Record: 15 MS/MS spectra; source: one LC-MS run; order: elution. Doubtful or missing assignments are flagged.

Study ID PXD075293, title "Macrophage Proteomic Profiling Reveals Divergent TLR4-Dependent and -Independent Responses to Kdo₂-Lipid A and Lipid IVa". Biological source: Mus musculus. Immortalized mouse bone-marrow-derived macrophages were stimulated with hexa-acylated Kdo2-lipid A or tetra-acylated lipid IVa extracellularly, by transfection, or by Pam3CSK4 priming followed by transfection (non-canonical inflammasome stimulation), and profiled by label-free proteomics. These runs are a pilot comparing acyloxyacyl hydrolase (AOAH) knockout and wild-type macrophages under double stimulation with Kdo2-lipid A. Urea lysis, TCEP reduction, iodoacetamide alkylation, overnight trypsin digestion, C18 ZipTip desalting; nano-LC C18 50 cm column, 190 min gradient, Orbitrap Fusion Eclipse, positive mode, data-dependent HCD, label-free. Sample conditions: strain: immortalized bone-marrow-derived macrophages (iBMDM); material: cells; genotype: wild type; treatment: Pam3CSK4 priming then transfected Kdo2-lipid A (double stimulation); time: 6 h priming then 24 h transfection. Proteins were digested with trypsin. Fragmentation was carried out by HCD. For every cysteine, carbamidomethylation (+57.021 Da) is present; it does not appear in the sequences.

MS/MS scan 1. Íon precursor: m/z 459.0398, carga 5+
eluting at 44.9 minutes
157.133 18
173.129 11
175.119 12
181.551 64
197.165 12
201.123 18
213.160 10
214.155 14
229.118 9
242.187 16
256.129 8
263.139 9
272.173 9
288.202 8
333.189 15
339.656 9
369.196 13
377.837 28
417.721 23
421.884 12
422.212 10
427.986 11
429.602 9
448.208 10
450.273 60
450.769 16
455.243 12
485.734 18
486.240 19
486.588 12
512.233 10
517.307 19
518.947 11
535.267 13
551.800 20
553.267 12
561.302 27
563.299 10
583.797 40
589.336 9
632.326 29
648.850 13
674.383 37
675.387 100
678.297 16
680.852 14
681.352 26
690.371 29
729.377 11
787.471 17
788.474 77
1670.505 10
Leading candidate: ALDDKPPPPPPPVGNRPSM(ox)HR (90%)
Modified residues: oxidation on M19 | Matched intensity: 31% | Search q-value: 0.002 | Source protein: WAS/WASL-interacting protein family member 1 (Wipf1, Q8K1I7) | Location: 251-271 | Species: Mus musculus | Neutral mass: 2290.163 Da
Annotation:
a2 157.133
y1 175.119
b5-H2O++ 263.139
b7++ 369.196
b8++ 417.721
y11+++ 421.884
y8++ 485.734
y8++ M+1 486.240
y13+++ 486.588
y14+++ 518.947
y9++ 535.267
y10-CH4SO++ 551.800
b11++ 563.299
y10++ 583.797
y11++ 632.326
y12-CH4SO++ 648.850
y12++ 680.852
b14-NH3++ 681.352
y13++ 729.377
Further peaks fit a co-eluting peptide: KLILDSAR, charge 2, m/z 458.28; its peaks: b2 242.187, y3 333.189, y5 561.302, y6 674.383, y7 787.471

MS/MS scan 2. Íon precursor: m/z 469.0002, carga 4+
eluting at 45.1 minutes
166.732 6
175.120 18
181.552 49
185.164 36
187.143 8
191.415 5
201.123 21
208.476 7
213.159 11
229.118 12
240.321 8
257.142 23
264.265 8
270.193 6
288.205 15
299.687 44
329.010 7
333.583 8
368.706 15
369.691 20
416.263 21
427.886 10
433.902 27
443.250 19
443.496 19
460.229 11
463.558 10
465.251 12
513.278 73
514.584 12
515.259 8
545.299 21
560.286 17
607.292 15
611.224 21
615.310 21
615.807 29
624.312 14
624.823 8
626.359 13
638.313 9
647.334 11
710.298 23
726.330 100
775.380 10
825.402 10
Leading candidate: LRQDLQDKTTEEQLR (99%)
Modified residues: none | Matched intensity: 36% | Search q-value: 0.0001 | Source protein: Nucleoprotein TPR (Tpr, F6ZDS4) | Location: 1602-1616 | Species: Mus musculus | Neutral mass: 1871.972 Da
Annotation:
y1 175.120
b4++ 257.142
b2 270.193
y2 288.205
b6-H2O++ 368.706
y12++++ 369.691
y3 416.263
b4 513.278
y4 545.299
y9++ 560.286
y10-H2O++ 615.310
y10-NH3++ 615.807
y10++ 624.312
b5 626.359
y6 775.380

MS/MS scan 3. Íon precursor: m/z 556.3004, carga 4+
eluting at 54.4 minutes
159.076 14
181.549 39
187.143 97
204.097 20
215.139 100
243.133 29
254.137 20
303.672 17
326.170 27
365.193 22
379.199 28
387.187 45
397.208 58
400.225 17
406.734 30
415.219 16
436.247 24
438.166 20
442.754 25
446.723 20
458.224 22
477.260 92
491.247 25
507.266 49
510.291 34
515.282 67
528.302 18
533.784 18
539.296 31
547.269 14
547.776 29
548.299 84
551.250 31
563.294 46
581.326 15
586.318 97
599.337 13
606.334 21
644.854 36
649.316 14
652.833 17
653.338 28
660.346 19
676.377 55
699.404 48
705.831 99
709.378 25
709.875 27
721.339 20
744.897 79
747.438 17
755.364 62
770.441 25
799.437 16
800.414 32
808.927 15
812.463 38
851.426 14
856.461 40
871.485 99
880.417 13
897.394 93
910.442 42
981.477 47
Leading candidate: HQLQVQAESALKEQEDLKK (90%)
Modified residues: none | Matched intensity: 14% | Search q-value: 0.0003 | Source protein: Early endosome antigen 1 (Eea1, Q8BL66) | Location: 899-917 | Species: Mus musculus | Neutral mass: 2221.172 Da
Annotation:
b4++ 254.137
b5++ 303.672
b4 507.266
b5 606.334
y11++ 644.854
y12++ 709.378
y12++ M+1 709.875
y13++ 744.897
y14-NH3++ 800.414
y14++ 808.927
b15-H2O++ 851.426

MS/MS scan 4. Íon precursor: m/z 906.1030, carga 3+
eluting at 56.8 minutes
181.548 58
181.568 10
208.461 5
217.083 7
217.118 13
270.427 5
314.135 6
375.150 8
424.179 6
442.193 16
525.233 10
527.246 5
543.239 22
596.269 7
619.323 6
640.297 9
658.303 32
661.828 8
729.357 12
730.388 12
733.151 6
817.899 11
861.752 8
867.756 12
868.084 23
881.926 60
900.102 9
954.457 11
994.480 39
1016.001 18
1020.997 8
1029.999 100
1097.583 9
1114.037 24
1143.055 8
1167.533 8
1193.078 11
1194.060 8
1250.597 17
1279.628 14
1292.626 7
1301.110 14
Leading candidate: ALGTAVHGDTAGDRPGASQPQAPAGTDTP (90%)
Modified residues: none | Matched intensity: 64% | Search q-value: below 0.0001 | Source protein: FYVE, RhoGEF and PH domain-containing protein 3 (Fgd3, O88842) | Location: 705-733 | Species: Mus musculus | Neutral mass: 2715.287 Da
Annotation:
internal DT 217.083
y2 217.118
y3-H2O 314.135
internal GTDT 375.150
internal PAGTD 442.193
y6-H2O 543.239
y7-H2O 640.297
y7 658.303
b14++ 661.828
b18++ 817.899
b19++ 881.926
precursor-H2O+++ 900.102
y10 954.457
b11 994.480
b22-H2O++ 1020.997
b22++ 1029.999
b24++ 1114.037
b26++ 1193.078
b27++ 1250.597
b28-NH3++ 1292.626
b28++ 1301.110

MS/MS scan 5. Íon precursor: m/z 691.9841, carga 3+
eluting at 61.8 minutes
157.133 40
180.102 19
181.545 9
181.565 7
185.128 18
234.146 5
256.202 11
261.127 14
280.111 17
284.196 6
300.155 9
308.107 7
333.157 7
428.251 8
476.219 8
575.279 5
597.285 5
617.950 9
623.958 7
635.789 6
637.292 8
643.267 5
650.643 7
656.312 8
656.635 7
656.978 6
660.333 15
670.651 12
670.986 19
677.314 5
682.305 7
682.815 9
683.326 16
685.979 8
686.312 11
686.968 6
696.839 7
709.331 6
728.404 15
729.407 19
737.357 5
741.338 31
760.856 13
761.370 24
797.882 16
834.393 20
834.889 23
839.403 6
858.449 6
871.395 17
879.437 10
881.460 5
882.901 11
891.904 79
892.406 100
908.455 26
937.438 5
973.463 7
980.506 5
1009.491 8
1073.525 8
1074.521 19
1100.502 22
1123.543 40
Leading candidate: FGQM(ox)LGSNM(ox)TEFHSQISK (60%)
Neutral mass: 2072.930 Da
Annotation:
y2 234.146
b3 333.157
y16+++ 623.958
precursor-CH4SO+++ 670.651
precursor-CH4SO+++ M+1 670.986
precursor-H2O+++ 685.979
precursor-NH3+++ 686.312
y13++ 741.338
y14++ 797.882
y15-CH4SO++ 839.403
y15++ 871.395

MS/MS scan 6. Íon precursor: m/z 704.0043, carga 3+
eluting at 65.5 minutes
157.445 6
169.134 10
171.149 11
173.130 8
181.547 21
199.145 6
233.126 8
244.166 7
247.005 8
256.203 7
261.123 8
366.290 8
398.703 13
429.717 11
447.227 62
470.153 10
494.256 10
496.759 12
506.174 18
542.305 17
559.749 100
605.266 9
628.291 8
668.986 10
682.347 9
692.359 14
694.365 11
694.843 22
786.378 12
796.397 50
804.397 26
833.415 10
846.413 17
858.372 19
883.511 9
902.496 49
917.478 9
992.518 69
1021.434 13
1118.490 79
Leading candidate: STGREPPAPVPYQNYYDR (90%)
Modified residues: none | Matched intensity: 54% | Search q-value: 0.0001 | Source protein: Proline-serine-threonine phosphatase-interacting protein 1 (Pstpip1, P97814) | Location: 273-290 | Species: Mus musculus | Neutral mass: 2108.991 Da
Annotation:
internal PY-CO 233.126
internal PY 261.123
b8++ 398.703
b9++ 447.227
b10++ 496.759
y8++ 559.749
b8 796.397
y6 858.372
b10 992.518
y7 1021.434
y8 1118.490

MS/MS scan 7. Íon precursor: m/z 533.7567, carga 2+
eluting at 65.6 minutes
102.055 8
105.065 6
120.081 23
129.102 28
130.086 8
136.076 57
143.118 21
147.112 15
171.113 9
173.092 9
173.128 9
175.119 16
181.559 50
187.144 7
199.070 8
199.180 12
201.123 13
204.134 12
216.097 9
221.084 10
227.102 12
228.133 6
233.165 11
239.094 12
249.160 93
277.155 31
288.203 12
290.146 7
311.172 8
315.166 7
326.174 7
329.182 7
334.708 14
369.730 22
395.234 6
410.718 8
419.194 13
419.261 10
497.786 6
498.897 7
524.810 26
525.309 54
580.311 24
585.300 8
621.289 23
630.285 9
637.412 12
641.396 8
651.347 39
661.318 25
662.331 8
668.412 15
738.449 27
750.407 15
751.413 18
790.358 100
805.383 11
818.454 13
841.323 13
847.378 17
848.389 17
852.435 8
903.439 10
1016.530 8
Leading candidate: YLEELEDR (98%)
Modified residues: none | Matched intensity: 32% | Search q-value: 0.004 | Source protein: Protein misato homolog 1 (Msto1, Q2YDW2) | Location: 193-200 | Species: Mus musculus | Neutral mass: 1065.499 Da
Annotation:
immonium E 102.055
immonium Y 136.076
y1 175.119
a2 249.160
b2 277.155
y2 290.146
y3 419.194
y5 661.318
y6 790.358
y7 903.439

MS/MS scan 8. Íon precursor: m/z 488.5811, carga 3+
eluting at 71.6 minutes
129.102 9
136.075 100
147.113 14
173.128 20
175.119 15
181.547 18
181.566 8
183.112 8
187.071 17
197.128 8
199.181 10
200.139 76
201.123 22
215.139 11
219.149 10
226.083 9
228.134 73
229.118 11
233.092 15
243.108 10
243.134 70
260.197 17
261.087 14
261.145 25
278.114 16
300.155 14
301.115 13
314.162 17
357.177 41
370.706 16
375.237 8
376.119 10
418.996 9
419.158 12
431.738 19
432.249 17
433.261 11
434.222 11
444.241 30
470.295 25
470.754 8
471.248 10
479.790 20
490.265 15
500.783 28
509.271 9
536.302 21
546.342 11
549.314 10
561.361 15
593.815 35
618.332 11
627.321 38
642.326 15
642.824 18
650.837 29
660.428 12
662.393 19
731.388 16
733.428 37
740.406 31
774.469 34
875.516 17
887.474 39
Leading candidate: YNDALFIHDTVR (99%)
Modified residues: none | Matched intensity: 38% | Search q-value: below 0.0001 | Source protein: ATP-dependent RNA helicase DHX58 (Dhx58, Q99J87) | Location: 287-298 | Species: Mus musculus | Neutral mass: 1462.721 Da
Annotation:
immonium Y 136.075
y1 175.119
b2-NH3 261.087
b2 278.114
internal DAL 300.155
internal NDA 301.115
y5++ 314.162
y6++ 370.706
y3 375.237
y7++ 444.241
y4 490.265
y8++ 500.783
y9++ 536.302
y10++ 593.815
y5 627.321
y11-NH3++ 642.326
y11-NH3++ M+1 642.824
y11++ 650.837
y6 740.406
y7 887.474

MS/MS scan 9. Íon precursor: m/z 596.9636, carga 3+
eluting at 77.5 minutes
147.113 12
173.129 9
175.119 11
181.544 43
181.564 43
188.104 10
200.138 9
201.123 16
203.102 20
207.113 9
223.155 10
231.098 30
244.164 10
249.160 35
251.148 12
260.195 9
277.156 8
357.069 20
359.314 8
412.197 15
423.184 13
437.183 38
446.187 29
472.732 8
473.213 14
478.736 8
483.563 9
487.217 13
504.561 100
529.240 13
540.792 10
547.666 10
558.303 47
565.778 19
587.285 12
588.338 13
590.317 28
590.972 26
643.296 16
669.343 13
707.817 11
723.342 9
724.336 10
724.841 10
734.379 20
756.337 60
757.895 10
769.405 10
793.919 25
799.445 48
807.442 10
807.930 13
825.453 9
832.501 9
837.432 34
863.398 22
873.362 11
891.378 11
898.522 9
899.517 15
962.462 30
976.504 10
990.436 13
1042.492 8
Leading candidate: HYLDM(ox)NTVLQPWQK (90%)
Modified residues: oxidation on M5 | Matched intensity: 20% | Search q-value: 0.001 | Source protein: E3 ubiquitin-protein ligase RNF213 (Rnf213, E9Q555) | Location: 3131-3144 | Species: Mus musculus | Neutral mass: 1787.869 Da
Annotation:
y1 147.113
internal QPW 412.197
b7-H2O++ 437.183
b7++ 446.187
b4 529.240
y4 558.303
y6 799.445
b7-H2O 873.362
y7 898.522
b8 990.436

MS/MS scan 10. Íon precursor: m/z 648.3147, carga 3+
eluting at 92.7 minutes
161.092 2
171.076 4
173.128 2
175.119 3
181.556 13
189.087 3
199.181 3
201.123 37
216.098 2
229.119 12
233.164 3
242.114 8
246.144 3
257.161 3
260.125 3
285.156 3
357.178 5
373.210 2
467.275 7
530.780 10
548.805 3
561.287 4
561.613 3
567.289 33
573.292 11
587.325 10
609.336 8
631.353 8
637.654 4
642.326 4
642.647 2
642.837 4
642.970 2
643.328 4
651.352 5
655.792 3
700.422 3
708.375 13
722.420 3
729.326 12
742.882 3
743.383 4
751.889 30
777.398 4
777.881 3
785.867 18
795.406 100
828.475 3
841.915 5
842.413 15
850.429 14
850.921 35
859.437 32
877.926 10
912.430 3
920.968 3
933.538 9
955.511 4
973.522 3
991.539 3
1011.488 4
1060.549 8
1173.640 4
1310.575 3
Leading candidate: STAIIFDDDEGDLFKEK (90%)
Modified residues: none | Matched intensity: 14% | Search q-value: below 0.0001 | Source protein: WASH complex subunit 2 (Washc2, Q6PGL7) | Location: 472-488 | Species: Mus musculus | Neutral mass: 1941.922 Da
Annotation:
a2 161.092
b2-H2O 171.076
b2 189.087
b3-H2O 242.114
b3 260.125
b4 373.210
y11++ 655.792
y12++ 729.326
y13++ 785.867
y14++ 842.413
y15++ 877.926
y11 1310.575

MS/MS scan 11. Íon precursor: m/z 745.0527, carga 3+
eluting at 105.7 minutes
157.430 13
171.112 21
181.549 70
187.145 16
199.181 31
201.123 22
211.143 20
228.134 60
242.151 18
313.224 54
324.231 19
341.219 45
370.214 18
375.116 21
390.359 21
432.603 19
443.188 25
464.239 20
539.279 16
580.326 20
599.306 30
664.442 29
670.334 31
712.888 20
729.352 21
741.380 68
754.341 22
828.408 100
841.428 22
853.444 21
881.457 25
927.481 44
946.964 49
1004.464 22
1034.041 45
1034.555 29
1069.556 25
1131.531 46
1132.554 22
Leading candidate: VAGLPLISSTYGM(ox)VSAAYTSTK (90%)
Modified residues: oxidation on M13 | Matched intensity: 55% | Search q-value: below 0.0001 | Source protein: Perilipin-3 (Plin3, Q9DBG5) | Location: 29-50 | Species: Mus musculus | Neutral mass: 2232.136 Da
Annotation:
b2 171.112
internal IS 201.123
internal LP 211.143
b3 228.134
internal AGL 242.151
a4 313.224
internal LPL 324.231
b4 341.219
y9++ 464.239
y5 599.306
b7 664.442
y6 670.334
y7 741.380
y8 828.408
y9 927.481
y18++ 946.964
y11 1131.531

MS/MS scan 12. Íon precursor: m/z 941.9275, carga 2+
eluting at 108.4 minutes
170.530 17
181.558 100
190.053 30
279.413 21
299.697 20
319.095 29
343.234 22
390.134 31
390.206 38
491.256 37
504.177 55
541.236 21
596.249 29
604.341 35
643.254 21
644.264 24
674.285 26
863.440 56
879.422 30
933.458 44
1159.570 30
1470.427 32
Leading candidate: M(ox)EADGLGCAVCVLTGASR (60%)
Neutral mass: 1881.840 Da
Annotation:
y4 390.206
y5 491.256
y6 604.341
y8 863.440

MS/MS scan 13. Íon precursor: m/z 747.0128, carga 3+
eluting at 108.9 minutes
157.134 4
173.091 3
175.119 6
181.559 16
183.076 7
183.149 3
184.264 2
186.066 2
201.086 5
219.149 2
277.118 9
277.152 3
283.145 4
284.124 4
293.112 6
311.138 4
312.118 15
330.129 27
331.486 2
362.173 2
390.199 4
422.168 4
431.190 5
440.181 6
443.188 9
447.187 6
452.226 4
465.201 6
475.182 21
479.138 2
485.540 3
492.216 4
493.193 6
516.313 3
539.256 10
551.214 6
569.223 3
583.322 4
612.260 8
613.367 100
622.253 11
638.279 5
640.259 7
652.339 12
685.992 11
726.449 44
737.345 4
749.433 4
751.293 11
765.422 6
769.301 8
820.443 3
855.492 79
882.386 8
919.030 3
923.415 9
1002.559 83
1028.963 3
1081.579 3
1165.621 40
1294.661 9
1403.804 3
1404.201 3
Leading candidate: VFDFEVSSEDM(ox)ATLLSYNR (90%)
Modified residues: oxidation on M11 | Matched intensity: 7% | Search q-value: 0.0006 | Source protein: Aldo-keto reductase family 1 member B1 (Akr1b1, P45376) | Location: 276-294 | Species: Mus musculus | Neutral mass: 2238.017 Da
Annotation:
y1 175.119
a2 219.149
b3 362.173
y3 452.226
y4 539.256
b5 638.279
y5 652.339
b6 737.345
y6 765.422
Further peaks fit a co-eluting peptide: EAEYFELPELVR, charge 2, m/z 747.88; its peaks: b2 201.086, b3 330.129, b4 493.193, y4 516.313, y5 613.367, b5 640.259, y6 726.449, b6 769.301, y7 855.492, b7 882.386, y8 1002.559, y9 1165.621, y10 1294.661

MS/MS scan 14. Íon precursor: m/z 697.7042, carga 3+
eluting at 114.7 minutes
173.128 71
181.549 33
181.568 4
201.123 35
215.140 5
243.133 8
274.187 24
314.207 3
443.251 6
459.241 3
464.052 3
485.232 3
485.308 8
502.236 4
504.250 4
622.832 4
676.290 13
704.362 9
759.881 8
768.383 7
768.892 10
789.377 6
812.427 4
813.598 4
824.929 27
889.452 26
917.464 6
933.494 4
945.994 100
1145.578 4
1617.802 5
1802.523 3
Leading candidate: TVLELQYVLDKLGDDDVR (99%)
Modified residues: none | Matched intensity: 81% | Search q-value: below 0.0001 | Source protein: Caprin-1 (Caprin1, Q60865) | Location: 146-163 | Species: Mus musculus | Neutral mass: 2090.091 Da
Annotation:
a2 173.128
b2 201.123
internal LE-CO 215.140
internal LE 243.133
y2 274.187
b3 314.207
b4 443.251
y8++ 459.241
y4 504.250
y11++ 622.832
y6 676.290
y12++ 704.362
y13-NH3++ 759.881
y13++ 768.383
y7 789.377
y14++ 824.929
y15++ 889.452
y8 917.464
y16++ 945.994
y10 1145.578

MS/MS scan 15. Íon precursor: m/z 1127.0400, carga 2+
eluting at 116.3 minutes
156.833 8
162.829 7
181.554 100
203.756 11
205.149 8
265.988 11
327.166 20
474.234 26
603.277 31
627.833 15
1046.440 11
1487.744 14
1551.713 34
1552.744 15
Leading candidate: (ac)-AAAAFEVPAALTTSESTM(ox)AAER (60%)
Neutral mass: 2252.065 Da
Annotation:
b4 327.166
b5 474.234
b6 603.277
y15 1551.713